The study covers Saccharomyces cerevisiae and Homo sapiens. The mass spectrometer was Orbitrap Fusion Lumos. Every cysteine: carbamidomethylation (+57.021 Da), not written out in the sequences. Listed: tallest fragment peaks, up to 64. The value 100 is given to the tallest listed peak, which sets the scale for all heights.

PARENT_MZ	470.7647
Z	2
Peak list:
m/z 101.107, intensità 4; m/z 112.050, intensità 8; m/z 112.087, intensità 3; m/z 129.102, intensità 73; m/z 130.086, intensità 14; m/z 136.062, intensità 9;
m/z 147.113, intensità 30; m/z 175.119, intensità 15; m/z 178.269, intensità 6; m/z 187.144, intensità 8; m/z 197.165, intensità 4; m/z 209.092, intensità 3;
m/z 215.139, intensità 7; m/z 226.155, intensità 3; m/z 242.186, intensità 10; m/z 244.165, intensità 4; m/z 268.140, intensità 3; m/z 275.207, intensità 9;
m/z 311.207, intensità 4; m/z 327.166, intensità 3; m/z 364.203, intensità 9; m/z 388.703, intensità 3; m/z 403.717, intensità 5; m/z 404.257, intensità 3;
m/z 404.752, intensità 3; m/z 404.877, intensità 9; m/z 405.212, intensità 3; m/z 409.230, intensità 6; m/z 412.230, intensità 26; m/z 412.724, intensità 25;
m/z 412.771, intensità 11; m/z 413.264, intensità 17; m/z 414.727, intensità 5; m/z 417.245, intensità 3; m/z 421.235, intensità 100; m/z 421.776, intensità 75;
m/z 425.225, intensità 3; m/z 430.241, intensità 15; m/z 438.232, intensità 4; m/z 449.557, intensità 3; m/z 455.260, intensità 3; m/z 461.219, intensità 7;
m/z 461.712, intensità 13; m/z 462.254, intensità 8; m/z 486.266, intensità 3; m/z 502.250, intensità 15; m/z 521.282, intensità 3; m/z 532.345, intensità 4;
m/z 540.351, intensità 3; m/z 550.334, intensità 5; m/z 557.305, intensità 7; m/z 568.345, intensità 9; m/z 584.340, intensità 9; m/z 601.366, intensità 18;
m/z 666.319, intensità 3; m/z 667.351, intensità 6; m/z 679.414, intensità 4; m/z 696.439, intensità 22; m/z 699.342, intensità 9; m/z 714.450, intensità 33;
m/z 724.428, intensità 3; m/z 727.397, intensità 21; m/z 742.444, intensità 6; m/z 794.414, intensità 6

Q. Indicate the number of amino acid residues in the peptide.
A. A total of 8 residues.

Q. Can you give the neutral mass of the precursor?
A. 939.515 Da, the result of (m/z minus 1.00728) times 2.

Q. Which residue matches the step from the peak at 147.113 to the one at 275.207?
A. Here the gap is 128.094, a match for lysine (K) with its residue mass of 128.095.

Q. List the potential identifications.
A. KIS(ph)GSIKK (prob. 95%)

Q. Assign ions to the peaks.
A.
m/z 101.107: a1
m/z 129.102: y1-H2O
m/z 130.086: y1-NH3
m/z 147.113: y1
m/z 242.186: b2
m/z 275.207: y2
m/z 311.207: b3-H3PO4
m/z 388.703: b7-H2O++
m/z 421.776: precursor-H3PO4++
m/z 455.260: b5-H3PO4
m/z 462.254: precursor-NH3++
m/z 532.345: y5
m/z 568.345: b6-H3PO4
m/z 601.366: y6-H3PO4
m/z 666.319: b6
m/z 696.439: b7-H3PO4
m/z 699.342: y6
m/z 714.450: y7-H3PO4
m/z 794.414: b7

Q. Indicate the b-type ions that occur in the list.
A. b2, b6 and b7.

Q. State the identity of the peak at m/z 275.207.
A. The signal at m/z 275.207 is annotated y2: the last 2 residues (KK), charge 1+.